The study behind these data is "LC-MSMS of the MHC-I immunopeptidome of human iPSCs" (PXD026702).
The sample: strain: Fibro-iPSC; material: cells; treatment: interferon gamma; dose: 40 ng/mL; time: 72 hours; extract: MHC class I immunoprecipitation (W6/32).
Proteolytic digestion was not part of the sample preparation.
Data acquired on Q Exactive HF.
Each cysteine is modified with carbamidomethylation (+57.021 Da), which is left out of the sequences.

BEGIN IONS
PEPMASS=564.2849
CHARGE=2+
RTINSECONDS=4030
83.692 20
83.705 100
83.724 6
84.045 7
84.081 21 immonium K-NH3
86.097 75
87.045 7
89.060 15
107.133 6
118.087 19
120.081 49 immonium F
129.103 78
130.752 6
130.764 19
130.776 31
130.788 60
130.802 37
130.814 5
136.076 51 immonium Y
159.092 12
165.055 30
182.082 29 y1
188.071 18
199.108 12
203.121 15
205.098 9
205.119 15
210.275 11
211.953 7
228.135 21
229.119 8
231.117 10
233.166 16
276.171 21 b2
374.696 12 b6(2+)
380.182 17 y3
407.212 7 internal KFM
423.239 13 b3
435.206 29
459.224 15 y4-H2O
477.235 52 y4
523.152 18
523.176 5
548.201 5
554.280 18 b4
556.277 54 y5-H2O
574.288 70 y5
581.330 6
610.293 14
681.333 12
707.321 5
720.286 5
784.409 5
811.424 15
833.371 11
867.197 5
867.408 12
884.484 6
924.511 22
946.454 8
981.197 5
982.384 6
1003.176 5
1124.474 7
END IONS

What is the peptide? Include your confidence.
FKFMPPPTY
Reliability: 0.99

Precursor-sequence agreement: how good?
The error is +2.8 ppm relative to the theoretical m/z of 564.2833.

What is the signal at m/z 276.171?
The ion observed at m/z 276.171 is b2. It represents the first 2 residues (FK), charge 1+.